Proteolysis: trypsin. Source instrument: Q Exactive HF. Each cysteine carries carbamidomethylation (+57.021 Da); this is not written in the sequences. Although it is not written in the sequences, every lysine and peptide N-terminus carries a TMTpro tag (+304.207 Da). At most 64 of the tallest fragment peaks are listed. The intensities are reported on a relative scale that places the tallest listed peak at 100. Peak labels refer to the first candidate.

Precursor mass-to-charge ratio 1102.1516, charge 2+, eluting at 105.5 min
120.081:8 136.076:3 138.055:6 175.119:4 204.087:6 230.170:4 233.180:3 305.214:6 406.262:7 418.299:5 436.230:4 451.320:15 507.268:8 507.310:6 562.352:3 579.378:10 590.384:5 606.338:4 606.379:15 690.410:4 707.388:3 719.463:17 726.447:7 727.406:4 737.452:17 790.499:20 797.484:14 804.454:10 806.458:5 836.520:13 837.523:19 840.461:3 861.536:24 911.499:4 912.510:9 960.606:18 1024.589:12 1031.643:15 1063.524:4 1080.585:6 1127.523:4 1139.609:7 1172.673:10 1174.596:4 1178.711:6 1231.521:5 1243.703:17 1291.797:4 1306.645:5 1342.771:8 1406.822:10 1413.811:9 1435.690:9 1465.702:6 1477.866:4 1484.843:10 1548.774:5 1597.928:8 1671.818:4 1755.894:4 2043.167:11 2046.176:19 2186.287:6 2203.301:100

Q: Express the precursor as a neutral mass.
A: With 1.00728 as the proton mass, (m/z − 1.00728) × 2 = 2202.289 Da.

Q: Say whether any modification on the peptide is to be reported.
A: No reportable modification.

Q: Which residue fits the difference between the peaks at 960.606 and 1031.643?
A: gap=71.037; residue=alanine (A); residue mass=71.037

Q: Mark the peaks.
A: 451.32 -> y1 +K | 579.38 -> y2 +Q | 726.45 -> y3 +F | 797.48 -> y4 +A | 912.51 -> y5 +D | 1172.67 -> y7 +FL | 1243.70 -> y8 +A | 1342.77 -> y9 +V | 1413.81 -> y10 +A | 1484.84 -> y11 +A | 1597.93 -> y12 +L | 406.26 -> b1 +T | 507.31 -> b2 +T | 606.38 -> b3 +V | 719.46 -> b4 +L | 790.50 -> b5 +A | 861.54 -> b6 +A | 960.61 -> b7 +V | 1031.64 -> b8 +A | 1178.71 -> b9 +F | 1291.80 -> b10 +L | 1406.82 -> b11 +D | 1477.87 -> b12 +A | 562.35 -> y2-NH3 | 2203.30 -> precursor | 120.08 -> Imm-F | 305.21 -> cleaved tag

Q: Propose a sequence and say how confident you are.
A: TTVLAAVAFLDAFQK, 99%
Likely also present: ITAFVPNDGCLNFIEENDEVLVAGFGR [z=3] - 175.12 -> y1 | 436.23 -> y4 | 507.27 -> y5 | 590.38 -> b3 | 606.34 -> y6 | 737.45 -> b4 | 836.52 -> b5